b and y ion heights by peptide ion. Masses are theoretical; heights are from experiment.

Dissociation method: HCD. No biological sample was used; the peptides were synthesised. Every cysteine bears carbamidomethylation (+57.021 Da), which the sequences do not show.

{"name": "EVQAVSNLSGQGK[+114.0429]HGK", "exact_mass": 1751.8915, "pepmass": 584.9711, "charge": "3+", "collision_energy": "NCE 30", "mz": [147.113, 204.134, 229.118, 341.193, 357.177, 413.220, 428.214, 456.736, 513.278, 527.282, 570.299, 613.815, 614.314, 640.353, 663.350, 698.868, 762.898, 768.411, 825.433, 912.465, 985.495, 1025.549, 1139.592], "intensity": [8, 11, 11, 11, 9, 5, 7, 15, 10, 4, 18, 100, 58, 9, 50, 62, 33, 4, 17, 36, 3, 6, 5], "label": ["y1", "y2", "b2", "y3", "b3", "y7^2", "b4", "y8^2", "y9^2", "b5", "y10^2", "y11^2", "b6", "y5", "y12^2", "y13^2", "y14^2", "y6", "y7", "y8", "b10", "y9", "y10"]}

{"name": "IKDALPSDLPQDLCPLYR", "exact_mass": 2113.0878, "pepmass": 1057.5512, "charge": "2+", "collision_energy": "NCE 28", "mz": [175.119, 242.186, 357.213, 428.250, 541.334, 548.319, 638.387, 708.350, 725.419, 787.388, 821.434, 840.446, 843.930, 936.461, 953.530, 1001.009, 1161.572, 1274.656, 1293.668, 1389.683, 1476.715, 1573.768, 1686.852], "intensity": [13, 10, 16, 45, 100, 26, 3, 13, 3, 16, 29, 26, 6, 3, 32, 3, 68, 29, 10, 6, 6, 90, 3], "label": ["y1", "b2", "b3", "b4", "b5", "y4", "b6", "y5", "b7", "y13^2", "y6", "b8", "y14^2", "y7", "b9", "y17^2", "y9", "y10", "b12", "y11", "y12", "y13", "y14"]}

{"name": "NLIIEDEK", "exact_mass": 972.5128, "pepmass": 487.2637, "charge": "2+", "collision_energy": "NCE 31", "mz": [147.113, 228.134, 276.155, 317.158, 341.218, 373.700, 391.182, 520.225, 633.309, 746.393, 859.477], "intensity": [9, 62, 40, 1, 27, 1, 31, 39, 94, 100, 3], "label": ["y1", "b2", "y2", "y5^2", "b3", "y6^2", "y3", "y4", "y5", "y6", "y7"]}

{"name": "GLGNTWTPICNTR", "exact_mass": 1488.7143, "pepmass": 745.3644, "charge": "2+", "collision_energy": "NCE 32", "mz": [171.113, 175.119, 228.134, 276.167, 342.177, 380.692, 390.210, 443.225, 550.240, 629.304, 663.324, 760.377, 861.425, 1047.504, 1148.552, 1319.616], "intensity": [8, 8, 3, 2, 1, 3, 2, 4, 10, 1, 4, 100, 51, 35, 14, 5], "label": ["b2", "y1", "b3", "y2", "b4", "y6^2", "y3", "b5", "y4", "b6", "y5", "y6", "y7", "y8", "y9", "y11"]}

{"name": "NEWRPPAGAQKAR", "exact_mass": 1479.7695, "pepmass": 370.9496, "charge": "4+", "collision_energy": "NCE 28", "mz": [175.119, 187.629, 244.093, 246.156, 251.658, 266.824, 287.177, 299.175, 315.688, 351.206, 374.251, 399.733, 413.235, 436.227, 448.259, 456.249, 490.241, 502.310, 526.310, 573.347, 619.349, 630.368, 701.405, 798.458], "intensity": [19, 1, 6, 24, 3, 5, 7, 13, 36, 100, 32, 52, 63, 1, 37, 7, 2, 23, 15, 6, 3, 25, 12, 5], "label": ["y1", "y3^2", "b2", "y2", "y4^2", "y8^3", "y5^2", "y9^3", "y6^2", "y7^2", "y3", "y8^2", "y11^3", "b12^3", "y9^2", "y12^3", "b9^2", "y4", "y10^2", "y5", "y11^2", "y6", "y7", "y8"]}

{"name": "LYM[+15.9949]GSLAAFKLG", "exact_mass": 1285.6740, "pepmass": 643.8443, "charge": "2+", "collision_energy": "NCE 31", "mz": [189.123, 277.155, 317.218, 424.190, 464.287, 481.212, 505.771, 535.324, 549.786, 568.244, 587.302, 606.361, 681.328, 719.445, 752.365, 806.477, 823.402, 863.499, 970.470, 1010.534, 1098.565, 1173.597], "intensity": [45, 90, 94, 42, 50, 7, 23, 49, 17, 10, 32, 56, 10, 28, 13, 14, 30, 98, 10, 100, 4, 12], "label": ["y2", "b2", "y3", "b3", "y4", "b4", "y10^2", "y5", "b10^2", "b5", "y11^2", "y6", "b6", "y7", "b7", "y8", "b8", "y9", "b9", "y10", "b10", "y11"]}

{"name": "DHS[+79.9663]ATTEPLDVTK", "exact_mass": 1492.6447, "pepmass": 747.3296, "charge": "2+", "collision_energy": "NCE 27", "mz": [147.113, 248.160, 253.093, 347.229, 420.091, 462.256, 491.129, 575.340, 592.176, 672.393, 674.277, 689.816, 693.224, 801.435, 822.267, 902.483, 1003.531, 1032.403, 1074.568, 1147.430, 1241.566, 1246.499, 1347.546], "intensity": [12, 31, 100, 23, 14, 16, 11, 2, 11, 71, 4, 71, 3, 18, 38, 32, 38, 6, 33, 13, 37, 11, 3], "label": ["y1", "y2", "b2", "y3", "b3", "y4", "b4", "y5", "b5", "y6", "b12^2", "y12^2", "b6", "y7", "b7", "y8", "y9", "b9", "y10", "b10", "y11", "b11", "b12"]}

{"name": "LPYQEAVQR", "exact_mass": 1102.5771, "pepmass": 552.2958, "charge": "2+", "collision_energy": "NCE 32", "mz": [175.119, 211.144, 303.178, 365.696, 374.207, 402.246, 447.227, 473.283, 495.754, 502.266, 602.326, 631.309, 730.384, 893.448, 990.500], "intensity": [7, 15, 6, 2, 3, 6, 5, 19, 100, 3, 35, 1, 51, 50, 14], "label": ["y1", "b2", "y2", "y6^2", "b3", "y3", "y7^2", "y4", "y8^2", "b4", "y5", "b5", "y6", "y7", "y8"]}

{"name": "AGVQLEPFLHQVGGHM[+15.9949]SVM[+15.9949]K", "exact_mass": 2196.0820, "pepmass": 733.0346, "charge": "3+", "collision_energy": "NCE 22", "mz": [228.134, 356.193, 469.277, 598.320, 621.790, 800.392, 864.913, 878.386, 921.456, 977.454, 985.485], "intensity": [17, 14, 14, 17, 3, 100, 59, 7, 72, 14, 31], "label": ["b3", "b4", "b5", "b6", "y11^2", "y14^2", "y15^2", "y8", "y16^2", "y9", "y17^2"]}

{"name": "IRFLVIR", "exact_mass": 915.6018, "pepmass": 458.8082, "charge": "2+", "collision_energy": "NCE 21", "mz": [175.119, 270.192, 387.271, 402.266, 417.261, 500.355, 530.345, 629.413, 647.424, 742.497], "intensity": [100, 22, 6, 8, 5, 10, 8, 35, 60, 81], "label": ["y1", "b2", "y3", "y6^2", "b3", "y4", "b4", "b5", "y5", "b6"]}